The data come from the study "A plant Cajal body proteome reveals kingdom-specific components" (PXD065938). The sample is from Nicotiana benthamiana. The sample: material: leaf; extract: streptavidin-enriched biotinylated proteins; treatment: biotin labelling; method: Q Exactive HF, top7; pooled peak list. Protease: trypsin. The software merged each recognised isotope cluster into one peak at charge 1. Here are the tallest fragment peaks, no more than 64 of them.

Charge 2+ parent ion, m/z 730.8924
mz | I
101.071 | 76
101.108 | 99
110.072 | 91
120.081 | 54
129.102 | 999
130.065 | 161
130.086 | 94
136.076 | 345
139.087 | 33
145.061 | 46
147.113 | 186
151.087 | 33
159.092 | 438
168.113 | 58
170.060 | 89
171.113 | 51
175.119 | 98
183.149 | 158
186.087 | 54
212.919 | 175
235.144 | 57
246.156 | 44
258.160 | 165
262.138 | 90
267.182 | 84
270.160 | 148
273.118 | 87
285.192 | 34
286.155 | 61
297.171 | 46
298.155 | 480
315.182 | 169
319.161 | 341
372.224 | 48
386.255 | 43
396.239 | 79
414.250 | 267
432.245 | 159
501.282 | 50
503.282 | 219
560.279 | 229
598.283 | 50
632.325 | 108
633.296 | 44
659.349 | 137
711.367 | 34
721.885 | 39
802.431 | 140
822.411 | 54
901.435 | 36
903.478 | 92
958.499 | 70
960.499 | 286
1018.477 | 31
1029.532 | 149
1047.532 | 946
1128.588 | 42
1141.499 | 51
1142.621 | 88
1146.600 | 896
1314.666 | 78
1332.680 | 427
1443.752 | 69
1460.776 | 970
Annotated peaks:
101.11  a1
129.10  y1-18
130.09  y1-17
145.06  internal SG
147.11  y1
159.09  imm. W
171.11  internal GI
258.16  internal WV-28
262.14  y2
286.16  internal WV
297.17  b2-18
298.16  b2-17
315.18  b2
319.16  y3
386.26  a3
396.24  b3-18
414.25  b3
432.25  y4
501.28  b4
503.28  y5
632.33  y6
659.35  b6
721.89  prec-18^2
802.43  y8
903.48  y9
958.50  b9
960.50  y10
1029.53  b10
1047.53  y11
1128.59  y12-18
1142.62  b11
1146.60  y12
1314.67  b13
1332.68  y13
1460.78  prec
Shortlist:
1) KWVSGTGIEAIGDK [0.99]
Chemical formula: C65H105N17O21 | Cleavages seen: 12 of 13 | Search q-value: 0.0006 | Measured neutral mass: 1459.770 Da | Order not fixed by the main ion series: G7-I8